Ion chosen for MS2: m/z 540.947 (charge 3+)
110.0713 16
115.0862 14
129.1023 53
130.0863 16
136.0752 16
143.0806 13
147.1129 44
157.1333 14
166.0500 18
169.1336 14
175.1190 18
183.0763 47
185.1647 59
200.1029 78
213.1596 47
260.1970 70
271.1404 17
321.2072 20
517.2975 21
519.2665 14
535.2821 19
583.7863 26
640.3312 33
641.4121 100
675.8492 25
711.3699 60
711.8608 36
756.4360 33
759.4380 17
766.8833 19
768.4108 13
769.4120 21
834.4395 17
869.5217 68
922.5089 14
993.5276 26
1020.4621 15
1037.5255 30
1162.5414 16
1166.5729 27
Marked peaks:
  115.09 internal AA-CO
  129.10 y1-H2O
  130.09 y1-NH3
  136.08 Imm-Y
  143.08 internal AA
  147.11 y1
  183.08 b2-NH3
  200.10 b2
  260.20 y2
  271.14 b3
  517.30 y5
  519.27 y9++
  583.79 y10++
  640.33 y11++
  675.85 y12++
  711.37 y13++
  759.44 y7
  766.88 y14-NH3++
  1037.53 y9
  1166.57 y10
Putative peptide: AQAALEDYNKAADLK (confidence 99%)
PTMs: none
Molecular formula: C70H113N19O25
Share of listed intensity explained: 52%
Bond coverage: 9 of 14
Protein: GreA/GreB family elongation factor (Amuc_0531, B2UNZ9)
Location: 170-184
Protein's organism: Akkermansia muciniphila
Measured neutral mass: 1619.819 Da

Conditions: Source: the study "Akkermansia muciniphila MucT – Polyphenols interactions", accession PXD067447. The sample derives from Akkermansia muciniphila ATCC BAA-835. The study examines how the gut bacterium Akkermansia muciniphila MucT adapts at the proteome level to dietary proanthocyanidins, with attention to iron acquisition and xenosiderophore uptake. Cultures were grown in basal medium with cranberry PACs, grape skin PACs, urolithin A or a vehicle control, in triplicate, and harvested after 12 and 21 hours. Sample conditions: strain: MucT (ATCC BAA-835); material: cells; medium: basal medium; treatment: vehicle control; time: 12 h. Digested with trypsin. Fragmentation: HCD; instrument: Orbitrap Exploris 480.